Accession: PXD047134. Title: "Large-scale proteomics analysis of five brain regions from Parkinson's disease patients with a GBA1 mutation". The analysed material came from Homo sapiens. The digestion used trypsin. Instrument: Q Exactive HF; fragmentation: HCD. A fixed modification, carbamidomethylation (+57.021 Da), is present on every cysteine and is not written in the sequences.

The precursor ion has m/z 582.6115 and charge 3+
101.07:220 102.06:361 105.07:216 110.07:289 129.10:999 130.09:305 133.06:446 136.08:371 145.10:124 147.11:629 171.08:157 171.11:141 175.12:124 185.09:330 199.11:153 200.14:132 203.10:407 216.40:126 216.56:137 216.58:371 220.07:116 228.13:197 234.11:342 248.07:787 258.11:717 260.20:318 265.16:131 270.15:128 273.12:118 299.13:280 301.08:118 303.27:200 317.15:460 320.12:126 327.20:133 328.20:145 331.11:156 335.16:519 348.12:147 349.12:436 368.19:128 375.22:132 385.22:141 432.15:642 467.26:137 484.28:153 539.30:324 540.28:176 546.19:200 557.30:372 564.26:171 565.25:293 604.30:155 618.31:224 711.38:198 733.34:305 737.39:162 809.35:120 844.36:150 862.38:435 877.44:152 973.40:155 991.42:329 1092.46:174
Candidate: KAQQTPTEEDNEDLK
Reliability: 0.99
Mods: none
Chemical formula: C71H116N20O31
Matched intensity: 35%
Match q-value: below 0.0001
Residues the ladder does not order: K1-A2, Q4-T5, N11-E12
Matched peaks: 147.11 is y(1), 260.20 is y(2), 375.22 is y(3), 618.31 is y(5), 733.34 is y(6), 862.38 is y(7), 991.42 is y(8), 1092.46 is y(9), 200.14 is b(2), 328.20 is b(3), 557.30 is b(5), 129.10 is y(1)-H2O, 130.09 is y(1)-NH3, 973.40 is y(8)-H2O, 539.30 is b(5)-H2O, 540.28 is b(5)-NH3, 270.15 is b(5)-H2O++, 737.39 is b(7)-H2O, 101.07 is Q immonium, 102.06 is E immonium